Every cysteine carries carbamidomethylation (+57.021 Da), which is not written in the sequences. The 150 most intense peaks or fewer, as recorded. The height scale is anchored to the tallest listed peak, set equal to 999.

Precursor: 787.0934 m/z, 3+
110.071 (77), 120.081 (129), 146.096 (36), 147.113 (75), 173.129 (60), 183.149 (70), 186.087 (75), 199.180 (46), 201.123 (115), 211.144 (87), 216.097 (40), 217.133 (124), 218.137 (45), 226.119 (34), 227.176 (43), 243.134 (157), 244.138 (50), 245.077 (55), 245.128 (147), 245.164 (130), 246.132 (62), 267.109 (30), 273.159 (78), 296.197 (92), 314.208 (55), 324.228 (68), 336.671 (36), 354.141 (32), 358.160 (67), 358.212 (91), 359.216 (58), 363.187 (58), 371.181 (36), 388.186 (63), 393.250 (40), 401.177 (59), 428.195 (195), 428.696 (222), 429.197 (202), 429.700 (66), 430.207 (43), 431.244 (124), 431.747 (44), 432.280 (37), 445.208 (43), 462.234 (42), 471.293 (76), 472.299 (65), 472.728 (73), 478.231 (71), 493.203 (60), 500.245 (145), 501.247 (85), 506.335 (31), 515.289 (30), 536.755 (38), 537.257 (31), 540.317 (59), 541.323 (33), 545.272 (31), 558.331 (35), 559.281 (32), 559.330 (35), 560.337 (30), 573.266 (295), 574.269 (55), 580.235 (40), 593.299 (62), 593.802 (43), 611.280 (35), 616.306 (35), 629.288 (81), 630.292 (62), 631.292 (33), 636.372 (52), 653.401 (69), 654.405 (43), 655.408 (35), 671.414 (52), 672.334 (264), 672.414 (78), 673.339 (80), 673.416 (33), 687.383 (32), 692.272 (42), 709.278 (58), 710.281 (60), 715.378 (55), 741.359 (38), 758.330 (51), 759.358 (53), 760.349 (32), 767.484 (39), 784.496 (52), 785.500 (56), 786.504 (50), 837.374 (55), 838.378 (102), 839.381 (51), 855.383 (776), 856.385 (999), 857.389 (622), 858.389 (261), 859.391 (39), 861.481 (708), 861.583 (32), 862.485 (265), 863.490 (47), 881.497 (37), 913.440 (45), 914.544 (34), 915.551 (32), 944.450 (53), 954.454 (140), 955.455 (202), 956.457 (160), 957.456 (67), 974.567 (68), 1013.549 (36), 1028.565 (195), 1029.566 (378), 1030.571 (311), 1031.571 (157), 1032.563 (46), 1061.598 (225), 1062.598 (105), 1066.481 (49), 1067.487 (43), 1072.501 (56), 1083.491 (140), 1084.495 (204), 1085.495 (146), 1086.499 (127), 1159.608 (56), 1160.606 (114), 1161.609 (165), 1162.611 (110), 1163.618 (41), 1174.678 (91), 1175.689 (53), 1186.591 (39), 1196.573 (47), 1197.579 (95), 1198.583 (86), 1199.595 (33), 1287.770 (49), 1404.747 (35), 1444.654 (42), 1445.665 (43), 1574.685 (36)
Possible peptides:
* (+26.02)-VFDGQVSQGQLLSIPQGFSVVK, 0.90
Mods: an acetaldehyde adduct on the N-terminus; Theoretical neutral mass: 2358.2583 Da; Observed mass: 2358.258 Da
Marked peaks:
* 147.113 = y1
* 173.129 = y3^2+
* 432.280 = y4
* 636.372 = y6
* 861.481 = y8
* 431.244 = y8^2+
* 974.567 = y9
* 1061.598 = y10
* 1174.678 = y11
* 1287.770 = y12
* 273.159 = b2
* 388.186 = b3
* 445.208 = b4
* 573.266 = b5
* 672.334 = b6
* 759.358 = b7
* 944.450 = b9
* 1072.501 = b10
* 741.359 = b7-18
* 245.164 = a2
* 545.272 = a5
* 296.197 = int(LLS-18)
* 314.208 = int(LLS)
* 401.177 = int(SQGQ)
* 430.207 = int(PQGF)
* 616.306 = int(PQGFSV)
* 120.081 = imm. F
* 431.747 = y8^2+ isotope
* 574.269 = b5 isotope
* 673.339 = b6 isotope
* 862.485 = y8 isotope
* 863.490 = y8 2nd isotope
* 1062.598 = y10 isotope
* 1175.689 = y11 isotope

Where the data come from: Proteins were subjected to digestion with trypsin. MS instrument: Orbitrap Exploris 480 | fragmentation: HCD.